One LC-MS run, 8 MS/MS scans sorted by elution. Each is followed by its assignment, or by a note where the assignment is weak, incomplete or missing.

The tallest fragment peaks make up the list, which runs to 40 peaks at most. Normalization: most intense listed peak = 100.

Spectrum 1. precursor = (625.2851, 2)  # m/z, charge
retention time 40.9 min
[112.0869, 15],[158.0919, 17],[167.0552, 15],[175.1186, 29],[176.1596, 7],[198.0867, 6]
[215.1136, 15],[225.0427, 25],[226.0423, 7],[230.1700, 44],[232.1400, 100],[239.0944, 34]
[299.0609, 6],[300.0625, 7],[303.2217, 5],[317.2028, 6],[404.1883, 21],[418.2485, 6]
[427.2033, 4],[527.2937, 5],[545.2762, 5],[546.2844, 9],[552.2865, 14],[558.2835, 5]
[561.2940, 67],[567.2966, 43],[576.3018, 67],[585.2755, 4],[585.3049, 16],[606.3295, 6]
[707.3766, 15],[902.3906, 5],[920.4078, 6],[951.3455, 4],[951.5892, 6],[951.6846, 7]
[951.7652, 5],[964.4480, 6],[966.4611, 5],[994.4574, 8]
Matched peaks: 175.1186 is y1, 232.1400 is y2, 606.3295 is b4, 707.3766 is b5, 158.0919 is y1-17, 215.1136 is y2-17, 303.2217 is a1, 576.3018 is prec-98^2+, 112.0869 is R-17 immonium, 230.1700 is cleaved tag
Leading candidate: [TMT6plex]-TTSSTS[Phospho]SGGR
Assignment confidence: 30%
Also possible: [TMT6plex]-TTSSTSS[Phospho]GGR 20%
Localization is not certain.

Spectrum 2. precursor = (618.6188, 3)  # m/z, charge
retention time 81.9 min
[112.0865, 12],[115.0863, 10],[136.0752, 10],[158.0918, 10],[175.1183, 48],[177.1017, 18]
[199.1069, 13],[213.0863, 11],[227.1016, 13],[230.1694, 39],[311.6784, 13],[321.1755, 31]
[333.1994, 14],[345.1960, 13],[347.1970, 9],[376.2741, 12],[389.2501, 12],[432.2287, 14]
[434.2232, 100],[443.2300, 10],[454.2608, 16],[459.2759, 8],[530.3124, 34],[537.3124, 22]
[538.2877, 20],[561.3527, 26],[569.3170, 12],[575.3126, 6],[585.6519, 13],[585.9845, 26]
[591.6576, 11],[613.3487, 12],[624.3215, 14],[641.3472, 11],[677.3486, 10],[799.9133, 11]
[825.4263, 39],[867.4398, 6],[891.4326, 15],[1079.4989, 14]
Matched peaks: 175.1183 is y1, 459.2759 is b3, 530.3124 is b4, 677.3486 is b5, 158.0918 is y1-17, 641.3472 is y6-98, 321.1755 is y6-98^2+, 867.4398 is y8-98, 434.2232 is y8-98^2+, 613.3487 is b5-64, 825.4263 is b7-64, 112.0865 is R-17 immonium, 230.1694 is cleaved tag
Leading candidate: [TMT6plex]-ATGAM[Oxidation]PDPEPS[Phospho]RSGR
Assignment confidence: 60%
Also possible: [TMT6plex]-ATGAM[Oxidation]PDPEPSRS[Phospho]GR 30%
Localization is not certain.
Species: Chlamydomonas reinhardtii

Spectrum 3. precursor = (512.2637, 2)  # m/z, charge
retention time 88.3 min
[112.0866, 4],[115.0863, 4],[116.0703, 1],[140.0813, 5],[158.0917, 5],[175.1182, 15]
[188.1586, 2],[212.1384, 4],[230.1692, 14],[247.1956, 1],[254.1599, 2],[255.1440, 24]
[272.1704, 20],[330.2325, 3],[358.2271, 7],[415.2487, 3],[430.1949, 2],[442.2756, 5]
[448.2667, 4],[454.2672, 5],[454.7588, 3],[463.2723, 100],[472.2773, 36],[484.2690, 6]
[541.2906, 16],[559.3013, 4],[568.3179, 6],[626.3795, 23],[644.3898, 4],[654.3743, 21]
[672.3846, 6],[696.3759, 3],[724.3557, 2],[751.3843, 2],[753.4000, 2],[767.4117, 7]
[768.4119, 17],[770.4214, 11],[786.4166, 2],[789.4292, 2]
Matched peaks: 175.1182 is y1, 272.1704 is y2, 442.2756 is y4, 358.2271 is b1, 415.2487 is b2, 158.0917 is y1-17, 254.1599 is y2-18, 255.1440 is y2-17, 568.3179 is y6-98, 484.2690 is b3-98, 541.2906 is b4-98, 654.3743 is b5-98, 330.2325 is a1, 463.2723 is prec-98^2+, 112.0866 is R-17 immonium, 230.1692 is cleaved tag
Leading candidate: [TMT6plex]-QGS[Phospho]GLPR
Assignment confidence: 95%
Chemical formula: C37[13C]4H72N12[15N]O15P | Intensity explained: 62% | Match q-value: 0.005 | Order not fixed by the main ion series: G4-L5

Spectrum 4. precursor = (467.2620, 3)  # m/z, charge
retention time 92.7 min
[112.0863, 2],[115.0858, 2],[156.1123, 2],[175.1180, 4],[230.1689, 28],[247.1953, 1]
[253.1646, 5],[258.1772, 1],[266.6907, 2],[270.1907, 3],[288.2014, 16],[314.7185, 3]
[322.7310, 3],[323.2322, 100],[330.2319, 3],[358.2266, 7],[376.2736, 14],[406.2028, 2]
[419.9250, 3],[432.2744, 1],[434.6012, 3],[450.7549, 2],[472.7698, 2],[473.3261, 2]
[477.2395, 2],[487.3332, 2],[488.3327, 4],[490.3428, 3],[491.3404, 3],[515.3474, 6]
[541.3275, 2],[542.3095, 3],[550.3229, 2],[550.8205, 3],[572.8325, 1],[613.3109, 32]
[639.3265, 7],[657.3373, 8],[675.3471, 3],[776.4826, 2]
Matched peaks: 376.2736 is y1, 266.6907 is y2^2+, 323.2322 is y3^2+, 358.2266 is b1, 515.3474 is y2-17, 258.1772 is y2-17^2+, 314.7185 is y3-17^2+, 542.3095 is b3-98, 657.3373 is b4-98, 330.2319 is a1, 434.6012 is prec-98^3+, 270.1907 is int IR, 112.0863 is R-17 immonium, 230.1689 is cleaved tag
Leading candidate: [TMT6plex]-QT[Phospho]TDIRK[TMT6plex]
Assignment confidence: 50%
Also possible: [TMT6plex]-QTT[Phospho]DIRK[TMT6plex] 25%
Localization is not certain.

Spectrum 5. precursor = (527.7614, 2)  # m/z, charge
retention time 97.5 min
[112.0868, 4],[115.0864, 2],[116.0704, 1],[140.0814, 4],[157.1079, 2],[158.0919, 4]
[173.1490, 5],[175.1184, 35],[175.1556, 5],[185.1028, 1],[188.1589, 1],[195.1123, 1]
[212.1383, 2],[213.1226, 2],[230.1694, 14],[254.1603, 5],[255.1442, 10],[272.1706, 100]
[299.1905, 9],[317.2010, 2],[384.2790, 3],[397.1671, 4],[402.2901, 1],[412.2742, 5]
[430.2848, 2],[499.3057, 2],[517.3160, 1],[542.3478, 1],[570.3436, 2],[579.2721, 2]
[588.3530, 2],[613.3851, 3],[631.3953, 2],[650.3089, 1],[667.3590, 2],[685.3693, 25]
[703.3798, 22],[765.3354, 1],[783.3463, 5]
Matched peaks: 175.1184 is y1, 272.1706 is y2, 397.1671 is b1, 783.3463 is b5, 157.1079 is y1-18, 158.0919 is y1-17, 254.1603 is y2-18, 255.1442 is y2-17, 412.2742 is b2-98, 499.3057 is b3-98, 579.2721 is b3-18, 570.3436 is b4-98, 650.3089 is b4-18, 685.3693 is b5-98, 765.3354 is b5-18, 112.0868 is R-17 immonium, 230.1694 is cleaved tag
Leading candidate: [TMT6plex]-S[Phospho]ISADPR
Assignment confidence: 50%
Also possible: [TMT6plex]-SIS[Phospho]ADPR 45%
Localization is not certain.
Species: Chlamydomonas reinhardtii

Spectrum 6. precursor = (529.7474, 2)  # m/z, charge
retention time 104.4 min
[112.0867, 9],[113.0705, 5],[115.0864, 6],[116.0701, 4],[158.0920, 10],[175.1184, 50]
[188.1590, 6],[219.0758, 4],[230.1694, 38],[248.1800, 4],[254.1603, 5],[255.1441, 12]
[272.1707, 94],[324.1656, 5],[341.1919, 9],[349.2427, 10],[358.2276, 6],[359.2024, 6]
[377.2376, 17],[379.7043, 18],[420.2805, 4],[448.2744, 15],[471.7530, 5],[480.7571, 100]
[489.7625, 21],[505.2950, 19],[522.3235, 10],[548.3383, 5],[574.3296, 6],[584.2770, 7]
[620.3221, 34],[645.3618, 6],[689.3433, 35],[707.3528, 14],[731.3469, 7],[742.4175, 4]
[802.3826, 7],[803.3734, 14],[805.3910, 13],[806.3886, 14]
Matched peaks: 175.1184 is y1, 272.1707 is y2, 377.2376 is b1, 448.2744 is b2, 505.2950 is b3, 620.3221 is b4, 158.0920 is y1-17, 254.1603 is y2-18, 255.1441 is y2-17, 341.1919 is y3-98, 584.2770 is y6-98, 689.3433 is b5-98, 349.2427 is a1, 420.2805 is a2, 480.7571 is prec-98^2+, 112.0867 is R-17 immonium, 230.1694 is cleaved tag
Leading candidate: [TMT6plex]-FAGDS[Phospho]PR
Assignment confidence: 95%
Chemical formula: C40[13C]4H69N11[15N]O16P | Intensity explained: 71% | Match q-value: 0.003 | Species: Chlamydomonas reinhardtii | Order not fixed by the main ion series: none

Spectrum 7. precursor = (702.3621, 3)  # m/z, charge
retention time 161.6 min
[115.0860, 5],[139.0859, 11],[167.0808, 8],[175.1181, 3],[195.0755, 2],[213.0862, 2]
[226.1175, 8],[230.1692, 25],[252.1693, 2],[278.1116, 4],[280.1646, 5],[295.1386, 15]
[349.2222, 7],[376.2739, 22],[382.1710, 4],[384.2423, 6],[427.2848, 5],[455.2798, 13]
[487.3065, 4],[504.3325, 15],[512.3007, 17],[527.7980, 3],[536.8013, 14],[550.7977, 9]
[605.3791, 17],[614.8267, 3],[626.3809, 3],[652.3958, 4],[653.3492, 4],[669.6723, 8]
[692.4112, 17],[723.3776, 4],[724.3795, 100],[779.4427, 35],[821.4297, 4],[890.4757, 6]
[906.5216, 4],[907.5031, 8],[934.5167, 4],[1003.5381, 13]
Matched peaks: none made
Leading candidate: no peptide assigned

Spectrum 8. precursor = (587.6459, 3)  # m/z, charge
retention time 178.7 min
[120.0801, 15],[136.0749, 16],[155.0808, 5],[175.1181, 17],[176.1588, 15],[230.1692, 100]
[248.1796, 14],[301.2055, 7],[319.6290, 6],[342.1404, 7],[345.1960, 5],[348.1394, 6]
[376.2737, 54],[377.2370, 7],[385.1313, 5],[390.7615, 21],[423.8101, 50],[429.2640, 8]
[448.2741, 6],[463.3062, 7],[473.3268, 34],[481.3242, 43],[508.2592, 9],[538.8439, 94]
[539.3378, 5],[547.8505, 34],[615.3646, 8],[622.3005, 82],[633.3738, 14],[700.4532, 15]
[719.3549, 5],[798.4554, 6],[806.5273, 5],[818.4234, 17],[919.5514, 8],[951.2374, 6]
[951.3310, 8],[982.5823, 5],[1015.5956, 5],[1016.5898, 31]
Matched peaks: 376.2737 is y1, 463.3062 is y2, 508.2592 is b2, 622.3005 is b3, 719.3549 is b4, 818.4234 is b5, 633.3738 is y4-98, 136.0749 is Y immonium, 230.1692 is cleaved tag
Leading candidate: [TMT6plex]-YDNPVLVS[Phospho]TSK[TMT6plex]
Assignment confidence: 70%
Also possible: [TMT6plex]-YDNPVLVST[Phospho]SK[TMT6plex] 20%
Localization is not certain.

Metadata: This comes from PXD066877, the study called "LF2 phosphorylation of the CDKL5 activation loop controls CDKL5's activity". Sample from Chlamydomonas reinhardtii. Sample details: method: TMT 6-plex, Q Exactive Plus. Enzyme used for proteolysis: trypsin. Fragmentation by HCD.